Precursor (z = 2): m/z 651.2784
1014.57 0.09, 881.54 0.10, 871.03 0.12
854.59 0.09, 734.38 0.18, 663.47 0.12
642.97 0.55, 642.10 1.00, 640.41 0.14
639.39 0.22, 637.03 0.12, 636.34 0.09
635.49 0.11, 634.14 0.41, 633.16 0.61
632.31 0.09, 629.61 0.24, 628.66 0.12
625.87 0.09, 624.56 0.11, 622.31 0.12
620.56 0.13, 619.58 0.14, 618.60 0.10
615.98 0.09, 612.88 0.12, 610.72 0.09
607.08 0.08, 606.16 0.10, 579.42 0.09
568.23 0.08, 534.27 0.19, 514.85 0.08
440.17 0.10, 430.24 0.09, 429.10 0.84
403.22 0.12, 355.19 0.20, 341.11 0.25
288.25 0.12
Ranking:
  GSEM[+15.9949]FAEMDLR (almost certain)
Molecular formula: C53H84N14O20S2
Precursor error: -0.4 ppm
Bond coverage: 8 of 10
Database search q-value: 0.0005
Source protein: Lysozyme g-like protein 2 (LYG2, Q86SG7)
Residues the ladder does not order: G1-S2, L10-R11
Identified fragments: y2 (288.25) | y3 (403.22) | y4 (534.27) | y5 (663.47) | y6 (734.38) | y7 (881.54) | y8(2+) (514.85) | y9(2+) (579.42) | b5 (568.23) | b6 (639.39) | parent-H2O(2+) (642.10)

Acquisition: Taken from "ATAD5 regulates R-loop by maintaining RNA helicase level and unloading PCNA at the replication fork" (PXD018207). Species: Homo sapiens. Experimental condition: strain: HEK293T; material: nuclear extract; extract: Strep-Tactin pull-down. Protein cleavage by trypsin. Instrument = Orbitrap Fusion Lumos; fragmentation = CID. Fragment masses are of low resolution, good to about 0.5 m/z.